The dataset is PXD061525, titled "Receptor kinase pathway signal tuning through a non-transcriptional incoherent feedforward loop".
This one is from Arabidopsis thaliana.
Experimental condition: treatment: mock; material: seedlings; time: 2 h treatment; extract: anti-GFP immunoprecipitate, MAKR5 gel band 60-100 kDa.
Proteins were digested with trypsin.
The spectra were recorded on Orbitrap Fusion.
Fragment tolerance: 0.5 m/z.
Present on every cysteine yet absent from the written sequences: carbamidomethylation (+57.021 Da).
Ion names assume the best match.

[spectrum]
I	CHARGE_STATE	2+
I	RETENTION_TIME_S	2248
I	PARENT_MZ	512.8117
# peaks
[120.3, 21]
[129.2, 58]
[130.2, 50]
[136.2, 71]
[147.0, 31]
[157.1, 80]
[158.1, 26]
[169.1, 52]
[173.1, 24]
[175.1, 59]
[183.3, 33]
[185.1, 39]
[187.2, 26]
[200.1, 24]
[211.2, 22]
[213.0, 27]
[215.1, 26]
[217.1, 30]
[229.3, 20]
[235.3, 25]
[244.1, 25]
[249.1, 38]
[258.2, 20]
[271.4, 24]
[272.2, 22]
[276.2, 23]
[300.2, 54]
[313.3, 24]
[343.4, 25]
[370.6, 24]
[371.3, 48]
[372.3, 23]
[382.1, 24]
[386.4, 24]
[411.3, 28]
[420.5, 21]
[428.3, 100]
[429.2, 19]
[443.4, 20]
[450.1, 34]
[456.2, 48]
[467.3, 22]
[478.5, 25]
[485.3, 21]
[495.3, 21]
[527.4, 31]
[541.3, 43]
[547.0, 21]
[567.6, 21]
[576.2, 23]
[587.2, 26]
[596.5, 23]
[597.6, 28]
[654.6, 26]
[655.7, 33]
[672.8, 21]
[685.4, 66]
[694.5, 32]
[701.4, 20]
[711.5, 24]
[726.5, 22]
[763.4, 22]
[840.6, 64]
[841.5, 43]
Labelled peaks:
129.2 y1-H2O
147.0 y1
185.1 a2
271.4 y5(2+)
300.2 b3
371.3 y3 or b4
428.3 y4
429.2 y4 13C
541.3 y5
597.6 b6
654.6 b7 or y6
Candidate sequences: {"VISAIIGHSK": "99%"}
Mods: none | Molecular formula: C46H81N13O13 | Calculated mass: 1023.6077 Da | Explained intensity: 22% | Cleavages seen: 4 of 9 | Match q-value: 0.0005 | Measured neutral mass: 1023.609 Da | Order not fixed by the main ion series: V1-S3, A4-I5, G7-S9